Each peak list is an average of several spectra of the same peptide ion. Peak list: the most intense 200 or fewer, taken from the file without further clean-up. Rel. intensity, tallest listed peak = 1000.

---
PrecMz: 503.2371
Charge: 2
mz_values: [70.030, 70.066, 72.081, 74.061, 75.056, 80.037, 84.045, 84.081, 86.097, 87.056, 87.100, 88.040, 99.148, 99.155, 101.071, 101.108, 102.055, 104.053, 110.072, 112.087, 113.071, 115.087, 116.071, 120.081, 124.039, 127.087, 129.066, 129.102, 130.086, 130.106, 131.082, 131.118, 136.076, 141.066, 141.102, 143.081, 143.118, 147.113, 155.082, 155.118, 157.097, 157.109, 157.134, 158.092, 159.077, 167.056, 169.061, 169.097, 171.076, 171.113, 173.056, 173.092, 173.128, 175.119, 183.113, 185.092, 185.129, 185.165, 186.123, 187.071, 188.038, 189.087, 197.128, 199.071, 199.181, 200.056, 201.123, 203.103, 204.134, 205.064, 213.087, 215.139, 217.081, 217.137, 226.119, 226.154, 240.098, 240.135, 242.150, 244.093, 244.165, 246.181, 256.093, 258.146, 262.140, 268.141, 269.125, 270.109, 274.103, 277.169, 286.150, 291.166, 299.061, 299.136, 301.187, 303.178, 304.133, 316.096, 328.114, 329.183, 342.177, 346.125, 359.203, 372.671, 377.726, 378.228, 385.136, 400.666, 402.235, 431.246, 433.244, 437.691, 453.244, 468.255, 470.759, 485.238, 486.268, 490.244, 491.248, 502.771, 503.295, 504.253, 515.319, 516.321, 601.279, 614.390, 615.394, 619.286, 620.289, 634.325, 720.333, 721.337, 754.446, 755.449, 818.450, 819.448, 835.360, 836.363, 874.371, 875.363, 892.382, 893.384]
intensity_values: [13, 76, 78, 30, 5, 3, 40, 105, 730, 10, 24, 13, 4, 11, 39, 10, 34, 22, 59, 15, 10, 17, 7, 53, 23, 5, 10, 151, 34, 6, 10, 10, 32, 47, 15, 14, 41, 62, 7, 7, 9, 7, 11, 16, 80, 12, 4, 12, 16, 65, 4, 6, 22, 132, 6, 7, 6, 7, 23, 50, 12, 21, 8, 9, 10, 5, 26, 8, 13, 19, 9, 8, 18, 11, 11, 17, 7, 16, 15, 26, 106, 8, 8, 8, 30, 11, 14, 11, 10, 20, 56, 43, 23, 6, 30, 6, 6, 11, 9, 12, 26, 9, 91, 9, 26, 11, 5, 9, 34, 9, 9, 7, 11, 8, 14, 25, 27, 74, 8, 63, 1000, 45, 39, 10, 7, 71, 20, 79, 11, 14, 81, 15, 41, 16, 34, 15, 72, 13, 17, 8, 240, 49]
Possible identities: {"IGN[+0.9840]TEMPSR": 0.99}
Mods: deamidation on N3
Order taken from the database: P7-S8
Assignments: imm P at 70.066; imm T at 74.061; imm E-H2O at 84.045; imm L/I at 86.097; imm L/I isotope at 87.100; imm E at 102.055; imm M at 104.053; imm R-NH3 at 112.087; a2 at 143.118; internal PS-CO at 157.097; y1-H2O at 157.109; y1-NH3 at 158.092; b2 at 171.113; internal GN[+0.9840] at 173.056; y1 at 175.119; internal PS at 185.092; internal N[+0.9840]T-CO at 189.087; internal N[+0.9840]T-H2O at 199.071; internal N[+0.9840]T at 217.081; internal GN[+0.9840]T-H2O at 256.093; a3 at 258.146; internal GN[+0.9840]T at 274.103; internal N[+0.9840]TE-H2O at 328.114; y3-NH3 at 342.177; internal N[+0.9840]TE at 346.125; y3 at 359.203; y8-H2O++ at 437.691; y4 at 490.244; y4 isotope at 491.248; y5-H2O at 601.279; y5 at 619.286; y5 isotope at 620.289; y6 at 720.333; y6 isotope at 721.337; y7 at 835.360; y7 isotope at 836.363; y8-H2O at 874.371; y8-NH3 at 875.363; y8 at 892.382; y8 isotope at 893.384

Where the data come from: The sample comes from Escherichia coli. Note that fragmentation was by HCD.